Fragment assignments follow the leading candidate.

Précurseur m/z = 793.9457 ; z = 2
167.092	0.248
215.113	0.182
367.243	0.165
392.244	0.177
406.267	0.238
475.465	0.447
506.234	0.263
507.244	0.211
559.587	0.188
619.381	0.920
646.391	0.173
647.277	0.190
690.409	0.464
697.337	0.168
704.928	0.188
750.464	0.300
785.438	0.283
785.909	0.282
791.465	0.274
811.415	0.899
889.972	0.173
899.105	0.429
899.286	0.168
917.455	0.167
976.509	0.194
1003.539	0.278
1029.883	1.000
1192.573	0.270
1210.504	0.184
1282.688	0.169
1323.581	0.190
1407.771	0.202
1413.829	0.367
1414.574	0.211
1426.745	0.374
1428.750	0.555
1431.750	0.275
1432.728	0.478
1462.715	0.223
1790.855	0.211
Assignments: 392.244 (b1); 619.381 (b3); 690.409 (b4); 785.438 (precursor-17(2+)); 791.465 (b5); 1003.539 (b7-18)
First choice: (tmtpro)-SVQATTEN(deam)K(tmtpro)
P(correct): 0.90
Formula: C55[13C]14H117N13[15N]4O24; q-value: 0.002; Source protein: Delta(3,5)-Delta(2,4)-dienoyl-CoA isomerase, mitochondrial (ECH1, Q13011); Position in protein: 310-318; Taxon: Homo sapiens; Precursor neutral mass: 1585.877 Da; Stretches of unproven order: V2-Q3, T6-K9

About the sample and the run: Species: Homo sapiens. Sample conditions: run type: fraction series; material: spinal cord tissue; extract: high-pH reversed-phase peptide fraction; fraction: 62. The protease used was trypsin. Setup: Orbitrap Astral, HCD.